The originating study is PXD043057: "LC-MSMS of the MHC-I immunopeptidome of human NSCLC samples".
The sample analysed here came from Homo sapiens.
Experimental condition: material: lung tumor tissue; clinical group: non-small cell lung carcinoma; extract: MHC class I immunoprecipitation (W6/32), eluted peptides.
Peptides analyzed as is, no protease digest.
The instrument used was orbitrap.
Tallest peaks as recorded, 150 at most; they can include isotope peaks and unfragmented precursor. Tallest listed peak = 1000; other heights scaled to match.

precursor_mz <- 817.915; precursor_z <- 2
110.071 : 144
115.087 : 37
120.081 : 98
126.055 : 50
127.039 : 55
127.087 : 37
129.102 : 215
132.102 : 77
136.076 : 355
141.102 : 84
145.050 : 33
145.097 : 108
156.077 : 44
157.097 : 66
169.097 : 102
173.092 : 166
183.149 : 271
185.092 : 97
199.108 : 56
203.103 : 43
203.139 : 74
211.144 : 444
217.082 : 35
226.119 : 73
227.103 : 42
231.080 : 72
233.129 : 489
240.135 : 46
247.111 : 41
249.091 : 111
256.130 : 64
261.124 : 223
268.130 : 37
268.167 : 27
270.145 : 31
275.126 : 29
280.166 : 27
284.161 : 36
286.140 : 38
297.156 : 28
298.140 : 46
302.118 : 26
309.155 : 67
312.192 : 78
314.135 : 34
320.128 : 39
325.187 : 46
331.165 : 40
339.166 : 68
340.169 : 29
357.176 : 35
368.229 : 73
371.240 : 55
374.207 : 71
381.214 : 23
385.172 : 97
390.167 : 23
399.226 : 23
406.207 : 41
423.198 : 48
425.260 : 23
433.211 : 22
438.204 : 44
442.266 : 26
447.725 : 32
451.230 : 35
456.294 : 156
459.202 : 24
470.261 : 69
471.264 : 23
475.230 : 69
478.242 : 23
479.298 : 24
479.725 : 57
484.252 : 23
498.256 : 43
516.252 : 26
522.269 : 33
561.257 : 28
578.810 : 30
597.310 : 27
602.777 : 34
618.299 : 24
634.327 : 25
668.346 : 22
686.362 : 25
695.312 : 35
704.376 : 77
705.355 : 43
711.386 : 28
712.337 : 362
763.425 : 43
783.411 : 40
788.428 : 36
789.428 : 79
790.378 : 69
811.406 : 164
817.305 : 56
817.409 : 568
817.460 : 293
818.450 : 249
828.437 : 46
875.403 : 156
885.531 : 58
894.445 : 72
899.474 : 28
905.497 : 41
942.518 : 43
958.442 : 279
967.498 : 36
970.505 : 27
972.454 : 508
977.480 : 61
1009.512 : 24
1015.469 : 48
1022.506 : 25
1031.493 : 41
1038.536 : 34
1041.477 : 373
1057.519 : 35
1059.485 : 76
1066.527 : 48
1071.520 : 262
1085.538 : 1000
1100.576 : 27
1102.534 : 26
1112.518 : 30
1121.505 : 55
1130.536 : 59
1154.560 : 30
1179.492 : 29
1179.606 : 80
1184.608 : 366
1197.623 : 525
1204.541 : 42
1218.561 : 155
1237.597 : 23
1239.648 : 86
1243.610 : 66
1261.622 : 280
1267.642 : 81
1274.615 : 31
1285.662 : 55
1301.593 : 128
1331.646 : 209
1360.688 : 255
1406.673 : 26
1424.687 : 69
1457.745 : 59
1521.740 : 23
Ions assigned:
132.102,y1+
136.076,imm Y
183.149,a2+
203.139,y2+
211.144,b2+
286.140,int(ADV)
302.118,int(M[Oxidation]TA-H2O)
320.128,int(M[Oxidation]TA)
374.207,b3+
433.211,y4-H2O+
597.310,int(PGRTNA)
899.474,b8+
942.518,a9+
970.505,b9+
1085.538,b10+
1100.576,y11-CH4SO+
1184.608,b11+
1197.623,y12-CH4SO+
1243.610,y12-H2O+
1261.622,y12+
1267.642,b12-CH4SO+
1331.646,b12+
1360.688,y13-CH4SO+
1406.673,y13-H2O+
1424.687,y13+
1457.745,y14-CH4SO+
1521.740,y14+
Interpretation: IPYPGRTNADVM[Oxidation]TAL
Certainty: confident
Other candidates: none close
PTMs: oxidation on M12
Theoretical neutral mass: 1633.8134 Da
Explained intensity: 32%
Backbone bonds with an ion: 10 of 14
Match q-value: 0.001
Protein: Tyrosine-protein kinase Lyn (LYN, P07948)
Organism: Homo sapiens
Precursor neutral mass: 1633.815 Da
Order not shown by the fragments: P4-N8